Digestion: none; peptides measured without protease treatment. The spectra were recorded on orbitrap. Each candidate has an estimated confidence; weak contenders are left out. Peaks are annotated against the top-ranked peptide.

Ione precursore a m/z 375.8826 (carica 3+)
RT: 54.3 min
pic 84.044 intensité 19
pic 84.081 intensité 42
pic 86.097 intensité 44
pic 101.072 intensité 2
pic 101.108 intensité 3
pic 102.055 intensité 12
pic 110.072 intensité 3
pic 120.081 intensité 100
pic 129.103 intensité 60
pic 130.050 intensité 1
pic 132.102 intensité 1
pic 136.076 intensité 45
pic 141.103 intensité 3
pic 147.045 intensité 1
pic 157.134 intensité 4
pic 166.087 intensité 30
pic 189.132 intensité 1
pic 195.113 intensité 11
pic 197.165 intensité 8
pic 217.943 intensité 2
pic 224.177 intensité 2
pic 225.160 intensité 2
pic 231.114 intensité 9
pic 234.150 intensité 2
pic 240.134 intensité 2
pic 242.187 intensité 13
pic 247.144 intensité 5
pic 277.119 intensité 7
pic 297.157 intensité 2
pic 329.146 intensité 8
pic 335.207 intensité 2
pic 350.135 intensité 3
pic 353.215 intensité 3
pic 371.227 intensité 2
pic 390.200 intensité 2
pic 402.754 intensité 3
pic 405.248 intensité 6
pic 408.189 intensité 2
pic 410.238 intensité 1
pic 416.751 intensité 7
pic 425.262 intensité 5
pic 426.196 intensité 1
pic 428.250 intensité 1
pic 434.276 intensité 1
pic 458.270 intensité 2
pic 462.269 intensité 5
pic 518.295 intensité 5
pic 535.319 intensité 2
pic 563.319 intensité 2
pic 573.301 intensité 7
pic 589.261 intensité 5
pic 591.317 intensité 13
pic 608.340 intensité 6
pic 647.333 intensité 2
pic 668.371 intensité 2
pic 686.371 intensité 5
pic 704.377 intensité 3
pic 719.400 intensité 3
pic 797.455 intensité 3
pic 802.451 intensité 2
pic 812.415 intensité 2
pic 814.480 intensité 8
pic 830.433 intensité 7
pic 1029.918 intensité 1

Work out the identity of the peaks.
y1 166.087, y4 535.319, b2 242.187, b3 405.248, b4 462.269, b5 591.317, b6 719.400, b7++ 416.751, y2-NH3 277.119, y3-NH3 390.200, y4-NH3 518.295, y5-NH3 647.333, b2-H2O 224.177, b2-NH3 225.160, b5-H2O 573.301, b7-H2O 814.480, a1 101.108, a4 434.276, parent++ 563.319, internal YGE 350.135, internal EKL-H2O 353.215, internal EKL 371.227, internal GEKL 428.250, immonium E-H2O 84.044, immonium K-NH3 84.081, immonium L/I 86.097, immonium Q 101.072, immonium E 102.055, immonium F 120.081, immonium Y 136.076

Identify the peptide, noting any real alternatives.
KIYGEKLQF
ID confidence: very high, 99%

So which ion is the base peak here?
m/z 120.081: immonium F, the immonium ion of phenylalanine.